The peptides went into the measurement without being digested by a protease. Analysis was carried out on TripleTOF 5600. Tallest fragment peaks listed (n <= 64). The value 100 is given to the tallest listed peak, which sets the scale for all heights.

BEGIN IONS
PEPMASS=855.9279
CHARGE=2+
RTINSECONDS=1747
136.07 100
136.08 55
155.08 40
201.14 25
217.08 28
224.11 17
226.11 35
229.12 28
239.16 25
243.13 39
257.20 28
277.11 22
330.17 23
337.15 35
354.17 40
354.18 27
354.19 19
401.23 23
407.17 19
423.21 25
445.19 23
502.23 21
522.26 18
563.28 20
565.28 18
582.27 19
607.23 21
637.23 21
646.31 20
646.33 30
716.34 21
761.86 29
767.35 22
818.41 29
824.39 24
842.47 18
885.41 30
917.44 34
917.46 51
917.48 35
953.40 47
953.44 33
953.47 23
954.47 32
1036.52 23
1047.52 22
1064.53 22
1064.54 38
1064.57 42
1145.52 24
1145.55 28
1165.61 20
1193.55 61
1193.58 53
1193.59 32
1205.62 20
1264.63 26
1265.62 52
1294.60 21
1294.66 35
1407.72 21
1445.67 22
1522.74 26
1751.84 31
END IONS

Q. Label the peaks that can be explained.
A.
1264.63  y11
155.08  b2 +GP
917.46  b8
1064.53  b9 +F
1193.55  b10 +E
1294.60  b11 +T
1407.72  b12 +L
1522.74  b13 +D
761.86  b13 2+
818.41  b14 2+ +I
1047.52  b9-NH3
1036.52  a9
136.08  immonium Y

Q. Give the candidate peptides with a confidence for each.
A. GPYENRTVFETLDIG
Confidence: 99%

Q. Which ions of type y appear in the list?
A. y11.

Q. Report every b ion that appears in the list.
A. b2, b8, b9, b10, b11, b12, b13 and b14.

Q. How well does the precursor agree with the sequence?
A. Calculation gives m/z 855.9203, hence an error of +8.9 ppm.

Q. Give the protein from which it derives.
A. V-type proton ATPase subunit B, brain isoform (ATP6V1B2, P21281), residues 466 to 480.